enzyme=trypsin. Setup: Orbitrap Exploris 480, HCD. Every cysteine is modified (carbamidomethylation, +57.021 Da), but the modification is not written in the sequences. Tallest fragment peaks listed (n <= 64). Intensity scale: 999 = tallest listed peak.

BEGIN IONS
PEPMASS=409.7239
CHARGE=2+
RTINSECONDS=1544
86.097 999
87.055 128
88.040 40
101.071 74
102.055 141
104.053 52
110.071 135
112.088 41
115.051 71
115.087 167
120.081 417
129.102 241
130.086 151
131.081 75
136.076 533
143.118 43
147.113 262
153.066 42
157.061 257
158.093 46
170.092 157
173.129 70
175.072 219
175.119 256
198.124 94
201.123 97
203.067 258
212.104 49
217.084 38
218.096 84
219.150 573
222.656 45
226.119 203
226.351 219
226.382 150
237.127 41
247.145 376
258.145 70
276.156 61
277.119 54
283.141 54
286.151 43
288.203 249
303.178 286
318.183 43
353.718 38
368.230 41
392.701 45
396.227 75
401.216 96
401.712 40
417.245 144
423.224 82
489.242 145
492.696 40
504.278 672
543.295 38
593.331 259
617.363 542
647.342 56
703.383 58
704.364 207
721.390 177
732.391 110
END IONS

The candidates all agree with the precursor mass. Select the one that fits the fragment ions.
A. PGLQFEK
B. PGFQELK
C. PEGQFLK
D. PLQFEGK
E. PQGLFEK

Answer: E

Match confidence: 0.99
Assigned peaks:
86.097	imm L/I
101.071	imm Q
102.055	imm E
120.081	imm F
129.102	y1-H2O
130.086	y1-NH3
147.113	y1
198.124	a2
226.119	b2
258.145	y2-H2O
276.156	y2
283.141	b3
318.183	int(GLF)
368.230	a4
396.227	b4
401.216	p-NH3^2
423.224	y3
543.295	b5
593.331	y5
703.383	y6-H2O
704.364	y6-NH3
721.390	y6